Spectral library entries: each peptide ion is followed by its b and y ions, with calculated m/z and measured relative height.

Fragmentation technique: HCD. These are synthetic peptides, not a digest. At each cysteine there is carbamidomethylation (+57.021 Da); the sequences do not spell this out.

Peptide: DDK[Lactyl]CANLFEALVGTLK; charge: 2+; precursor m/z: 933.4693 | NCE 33
[147.1128, 12] = y1+
[231.0612, 6] = b2+
[260.1969, 14] = y2+
[361.2445, 12] = y3+
[418.2660, 73] = y4+
[431.1772, 100] = b3+
[517.3344, 45] = y5+
[630.4185, 25] = y6+
[701.4556, 31] = y7+
[830.4982, 33] = y8+
[977.5666, 62] = y9+
[1090.6506, 27] = y10+
[1204.6936, 33] = y11+
[1275.7307, 33] = y12+

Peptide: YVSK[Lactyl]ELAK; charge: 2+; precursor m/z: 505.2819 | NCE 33
[147.1128, 9] = y1+
[218.1499, 7] = y2+
[263.1390, 10] = b2+
[330.7000, 1] = y5++
[331.2340, 10] = y3+
[340.1685, 1] = b5++
[350.1711, 1] = b3+
[374.2160, 2] = y6++
[423.7502, 1] = y7++
[460.2766, 9] = y4+
[660.3926, 8] = y5+
[747.4247, 100] = y6+
[846.4931, 19] = y7+

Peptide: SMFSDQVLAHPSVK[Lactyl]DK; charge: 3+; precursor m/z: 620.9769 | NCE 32
[147.1128, 43] = y1+
[219.0798, 92] = b2+
[366.1482, 6] = b3+
[373.2082, 10] = y6++
[441.7376, 5] = y7++
[453.1802, 5] = b4+
[462.2558, 35] = y3+
[477.2562, 2] = y8++
[533.7982, 6] = y9++
[561.3243, 15] = y4+
[583.3324, 28] = y10++
[607.2872, 4] = b11++
[647.3617, 7] = y11++
[648.3563, 31] = y5+
[700.3373, 14] = b13++
[704.8752, 11] = y12++
[745.4091, 100] = y6+
[748.3912, 57] = y13++
[821.9254, 61] = y14++
[882.4680, 45] = y7+
[908.4182, 3] = b8+
[953.5051, 34] = y8+
[1066.5891, 33] = y9+
[1495.7751, 2] = y13+

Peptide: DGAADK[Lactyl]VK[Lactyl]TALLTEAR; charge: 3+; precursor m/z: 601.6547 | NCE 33
[173.0557, 95] = b2+
[175.1190, 77] = y1+
[244.0928, 98] = b3+
[246.1561, 41] = y2+
[315.1299, 33] = b4+
[375.1987, 24] = y3+
[476.2463, 90] = y4+
[589.3304, 100] = y5+
[630.2729, 22] = b6+
[702.4145, 78] = y6+
[729.3414, 24] = b7+
[773.4516, 69] = y7+
[874.4993, 87] = y8+
[1074.6154, 36] = y9+

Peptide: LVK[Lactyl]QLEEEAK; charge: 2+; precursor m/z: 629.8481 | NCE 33
[147.1128, 40] = y1+
[213.1598, 16] = b2+
[218.1499, 34] = y2+
[347.1925, 6] = y3+
[413.2758, 16] = b3+
[476.2351, 17] = y4+
[523.7719, 28] = y8++
[541.3344, 4] = b4+
[573.3060, 6] = y9++
[605.2777, 18] = y5+
[718.3618, 56] = y6+
[846.4203, 51] = y7+
[1046.5364, 100] = y8+
[1145.6049, 9] = y9+

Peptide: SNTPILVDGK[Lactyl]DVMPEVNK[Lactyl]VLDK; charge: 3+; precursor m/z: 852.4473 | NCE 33
[147.1128, 6] = y1+
[202.0822, 19] = b2+
[262.1397, 8] = y2+
[303.1299, 11] = b3+
[375.2238, 8] = y3+
[400.1827, 2] = b4+
[474.2922, 7] = y4+
[513.2667, 6] = b5+
[557.3112, 29] = y9++
[622.8314, 2] = y10++
[626.3508, 5] = b6+
[674.4083, 5] = y5+
[725.4192, 11] = b7+
[788.4512, 16] = y6+
[840.4462, 2] = b8+
[887.5197, 15] = y7+
[1016.5623, 10] = y8+
[1097.5837, 3] = b10+
[1113.6150, 100] = y9+
[1212.6107, 8] = b11+
[1244.6555, 19] = y10+
[1311.6791, 5] = b12+
[1343.7239, 2] = y11+
[1458.7509, 7] = y12+

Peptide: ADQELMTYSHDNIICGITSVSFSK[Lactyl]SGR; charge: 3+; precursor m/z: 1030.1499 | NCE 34
[175.1190, 9] = y1+
[187.0713, 6] = b2+
[232.1404, 6] = y2+
[315.1299, 13] = b3+
[319.1725, 9] = y3+
[444.1725, 18] = b4+
[519.2885, 6] = y4+
[557.2566, 12] = b5+
[606.3206, 24] = y5+
[688.2971, 5] = b6+
[703.2881, 5] = b12++
[753.3890, 32] = y6+
[759.8301, 9] = b13++
[840.4210, 89] = y7+
[939.4894, 29] = y8+
[1026.5215, 56] = y9+
[1127.5691, 100] = y10+
[1240.6532, 8] = y11+
[1291.5260, 4] = b11+
[1297.6747, 27] = y12+
[1405.5688, 20] = b12+
[1518.6530, 26] = b13+
[1631.7369, 16] = b14+